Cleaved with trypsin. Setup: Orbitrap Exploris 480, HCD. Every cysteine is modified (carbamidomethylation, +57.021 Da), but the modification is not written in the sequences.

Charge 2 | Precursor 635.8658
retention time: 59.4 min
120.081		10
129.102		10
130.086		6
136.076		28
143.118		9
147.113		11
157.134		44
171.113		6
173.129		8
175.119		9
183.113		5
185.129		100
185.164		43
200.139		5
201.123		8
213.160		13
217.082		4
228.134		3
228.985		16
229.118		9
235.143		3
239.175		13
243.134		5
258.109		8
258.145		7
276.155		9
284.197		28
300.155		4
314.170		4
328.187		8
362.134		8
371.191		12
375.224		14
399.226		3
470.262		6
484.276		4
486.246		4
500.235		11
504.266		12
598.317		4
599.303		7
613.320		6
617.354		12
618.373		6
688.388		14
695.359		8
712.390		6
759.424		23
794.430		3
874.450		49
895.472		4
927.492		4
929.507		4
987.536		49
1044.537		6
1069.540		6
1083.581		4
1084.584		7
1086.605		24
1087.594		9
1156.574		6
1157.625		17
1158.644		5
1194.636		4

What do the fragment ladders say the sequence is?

Precursor m/z 635.8658, charge 2+, neutral mass 1269.717 Da.

y fragments, read from the C-terminus, starting with one water and one proton (19.018):
y1 147.113: +128.095 = K
y2 276.155: +129.042 = E
y3 375.224: +99.069 = V
y4 504.266: +129.042 = E
y5 617.354: +113.088 = L/I
y6 688.388: +71.034 = A
y7 759.424: +71.036 = A
y8 874.450: +115.026 = D
y9 987.536: +113.086 = L/I
y10 1086.605: +99.069 = V
Last y -> MH+ (whole peptide): 184.12 = a mass that would fit A + L/I

Take a proton (1.007) as the start and read the b series from the N-terminus:
b2 185.129: +184.122 = a mass that would fit A + L/I
b3 284.197: +99.068 = V

From these steps alone: [184.122 Da]VLDAALEVEK. Read L as L or I.

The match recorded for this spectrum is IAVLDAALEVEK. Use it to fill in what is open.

IA weighs 184.121, for the gap of 184.122.
The peptide's calculated mass is 1269.718 Da.

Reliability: 0.99
Ions assigned:
129.102	y1-H2O
130.086	y1-NH3
143.118	internal AV-CO
147.113	y1
157.134	a2
171.113	internal AV
185.129	b2
185.164	internal VL-CO
201.123	internal LD-CO
213.160	internal VL
229.118	internal LD
243.134	internal LE
258.109	internal DAA
258.145	y2-H2O
276.155	y2
284.197	b3
300.155	internal LDA
314.170	internal ALE
328.187	internal VLD
371.191	internal LDAA
375.224	y3
399.226	internal AVLD
504.266	y4
617.354	y5
688.388	y6
759.424	y7
874.450	y8
987.536	y9
1086.605	y10